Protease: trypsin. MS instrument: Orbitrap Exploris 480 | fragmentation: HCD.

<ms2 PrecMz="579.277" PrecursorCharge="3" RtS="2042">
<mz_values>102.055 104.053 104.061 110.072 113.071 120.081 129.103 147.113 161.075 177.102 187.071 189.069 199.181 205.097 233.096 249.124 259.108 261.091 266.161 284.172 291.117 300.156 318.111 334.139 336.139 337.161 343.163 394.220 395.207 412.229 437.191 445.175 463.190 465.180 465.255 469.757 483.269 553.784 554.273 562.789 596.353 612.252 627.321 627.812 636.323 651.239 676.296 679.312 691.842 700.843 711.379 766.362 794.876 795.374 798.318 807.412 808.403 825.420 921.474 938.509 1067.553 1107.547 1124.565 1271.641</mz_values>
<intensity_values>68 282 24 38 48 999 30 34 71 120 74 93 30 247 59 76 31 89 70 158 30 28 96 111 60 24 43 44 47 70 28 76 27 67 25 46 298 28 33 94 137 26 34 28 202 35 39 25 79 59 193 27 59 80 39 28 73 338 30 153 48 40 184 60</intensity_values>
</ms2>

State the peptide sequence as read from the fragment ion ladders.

The precursor has m/z 579.277 and charge 3+, which gives a neutral mass of 1734.809 Da.

y series | from C-terminus | start H2O + H+ (19.018):
y1 147.113: +128.095 = K
y2 284.172: +137.059 = H
y3 412.229: +128.057 = Q
y4 483.269: +71.040 = A
y5 596.353: +113.084 = L/I
y6 711.379: +115.026 = D
y7 825.420: +114.041 = N
y8 938.509: +113.089 = L/I
y9 1067.553: +129.044 = E
y10 1124.565: +57.012 = G
y11 1271.641: +147.076 = F
From the final y ion to the full peptide (MH+): 464.18 = residues not identified by this step

b series, read from the N-terminus, starting from a proton (1.007):
b2 205.097: +204.090 = a gap consistent with F + G
b3 336.139: +131.042 = M
b4 465.180: +129.041 = E
b5 612.252: +147.072 = F
b 798.318: +186.066 = a gap consistent with W, or A + D, or E + G

Putting the steps together: (204.090 Da)MEFGELNDLAQHK. This is not a full sequence. L = Leu or Ile.

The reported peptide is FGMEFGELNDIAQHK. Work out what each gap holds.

FG accounts for the 204.090 gap (calc. 204.090).
The peptide's calculated mass is 1734.804 Da.

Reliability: very high
Peak labels:
- 102.055: imm. E
- 104.053: imm. M
- 110.072: imm. H
- 120.081: imm. F
- 129.103: y1-H2O+
- 147.113: y1+
- 161.075: internal GM-CO
- 177.102: a2+
- 187.071: internal GE
- 189.069: internal GM
- 205.097: b2+
- 233.096: internal ME-CO
- 261.091: internal ME
- 266.161: y2-H2O+
- 284.172: y2+
- 300.156: internal GEL
- 318.111: internal GME
- 334.139: internal EFG
- 336.139: b3+
- 337.161: internal AQH
- 343.163: internal LND
- 394.220: y3-H2O+
- 395.207: y3-NH3+
- 412.229: y3+
- 465.180: b4+
- 465.255: y4-H2O+
- 469.757: y8++
- 483.269: y4+
- 553.784: y10-H2O++
- 554.273: y10-NH3++
- 562.789: y10++
- 596.353: y5+
- 612.252: b5+
- 627.321: y11-H2O++
- 627.812: y11-NH3++
- 636.323: y11++
- 691.842: y12-H2O++
- 700.843: y12++
- 711.379: y6+
- 766.362: y13++
- 794.876: y14++
- 795.374: y14++ M+1
- 798.318: b7+
- 807.412: y7-H2O+
- 808.403: y7-NH3+
- 825.420: y7+
- 921.474: y8-NH3+
- 938.509: y8+
- 1067.553: y9+
- 1107.547: y10-NH3+
- 1124.565: y10+
- 1271.641: y11+